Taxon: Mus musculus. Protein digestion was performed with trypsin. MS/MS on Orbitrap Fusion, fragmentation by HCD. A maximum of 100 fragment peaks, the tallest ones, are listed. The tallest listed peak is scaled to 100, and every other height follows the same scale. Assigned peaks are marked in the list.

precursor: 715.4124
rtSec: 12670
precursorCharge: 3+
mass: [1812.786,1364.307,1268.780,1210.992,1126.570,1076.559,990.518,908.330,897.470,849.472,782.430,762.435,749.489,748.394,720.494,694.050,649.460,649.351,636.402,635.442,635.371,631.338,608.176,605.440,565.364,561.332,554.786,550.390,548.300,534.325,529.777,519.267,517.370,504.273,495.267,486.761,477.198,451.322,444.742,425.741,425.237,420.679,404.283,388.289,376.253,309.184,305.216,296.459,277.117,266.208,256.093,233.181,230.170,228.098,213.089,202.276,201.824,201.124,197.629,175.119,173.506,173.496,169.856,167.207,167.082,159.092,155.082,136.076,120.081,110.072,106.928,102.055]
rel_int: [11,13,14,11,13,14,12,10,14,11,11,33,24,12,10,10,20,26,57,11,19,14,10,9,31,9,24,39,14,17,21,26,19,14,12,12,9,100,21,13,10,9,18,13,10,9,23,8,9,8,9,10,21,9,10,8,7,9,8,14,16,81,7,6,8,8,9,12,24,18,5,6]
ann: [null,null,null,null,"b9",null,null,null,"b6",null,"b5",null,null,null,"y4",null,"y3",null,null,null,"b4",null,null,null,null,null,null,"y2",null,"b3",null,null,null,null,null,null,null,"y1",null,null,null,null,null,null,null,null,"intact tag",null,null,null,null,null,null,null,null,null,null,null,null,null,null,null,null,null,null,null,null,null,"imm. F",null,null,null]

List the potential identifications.
(tmtpro)-GTATFDGTAIANAVVK(tmtpro), probability 0.99
Probably co-isolated: (tmtpro)-AGDTLSGTC(cam)LLIANK(tmtpro) (3+, m/z 714.74): b3 548.300, y2 565.364, y3 636.402, b4 649.351, y4 749.489, b5 762.435, b6 849.472